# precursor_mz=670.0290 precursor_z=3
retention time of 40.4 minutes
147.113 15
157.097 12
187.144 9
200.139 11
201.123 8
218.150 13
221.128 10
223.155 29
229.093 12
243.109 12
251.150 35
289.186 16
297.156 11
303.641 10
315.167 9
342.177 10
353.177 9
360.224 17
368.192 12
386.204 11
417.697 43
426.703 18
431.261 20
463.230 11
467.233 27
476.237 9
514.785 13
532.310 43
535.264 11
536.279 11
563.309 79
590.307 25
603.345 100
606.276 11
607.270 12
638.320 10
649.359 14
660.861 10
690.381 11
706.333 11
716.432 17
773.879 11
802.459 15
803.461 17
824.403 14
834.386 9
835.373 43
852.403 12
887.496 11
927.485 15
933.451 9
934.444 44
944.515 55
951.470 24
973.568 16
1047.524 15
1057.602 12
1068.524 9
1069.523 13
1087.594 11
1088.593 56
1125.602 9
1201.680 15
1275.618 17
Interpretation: QNFPHVEVIGGNIATAAAAK
Match probability: 99%
Alternatives: none
Modifications: none
Monoisotopic mass: 2007.0538 Da
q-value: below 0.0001
Order not shown by the fragments: Q1-N2, F3-E7, G11-N12
Explained peaks: {"147.113": "y1", "200.139": "y2-18", "201.123": "y2-17", "218.150": "y2", "229.093": "internal GGN", "243.109": "b2", "289.186": "y3", "303.641": "b5-18^2", "315.167": "internal ATAA", "342.177": "internal IGGN", "353.177": "b6-18^2", "360.224": "y4", "417.697": "b7-18^2", "426.703": "b7^2", "431.261": "y5", "463.230": "internal PHVE", "467.233": "b8-18^2", "476.237": "b8^2", "532.310": "y6", "603.345": "y7", "606.276": "b5-18", "706.333": "b6-17", "716.432": "y8", "824.403": "a7", "834.386": "b7-18", "835.373": "b7-17", "852.403": "b7", "887.496": "y10", "927.485": "y11-17", "933.451": "b8-18", "934.444": "b8-17", "944.515": "y11", "951.470": "b8", "1047.524": "b9-17", "1057.602": "y12", "1275.618": "b12-17"}

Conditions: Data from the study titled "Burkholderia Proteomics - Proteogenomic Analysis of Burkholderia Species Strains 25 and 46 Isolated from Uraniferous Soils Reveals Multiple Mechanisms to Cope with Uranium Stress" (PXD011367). Derived from Burkholderia sp. H5.7(2011). Experimental condition: strain: SRS-46; genome: SAMN08567954; material: cells; treatment: uranyl nitrate; dose: 1000 µM uranium; time: 1 day; medium: 4 M medium with 0.04% yeast extract. The sample was digested using trypsin. Note that the instrument was Q Exactive.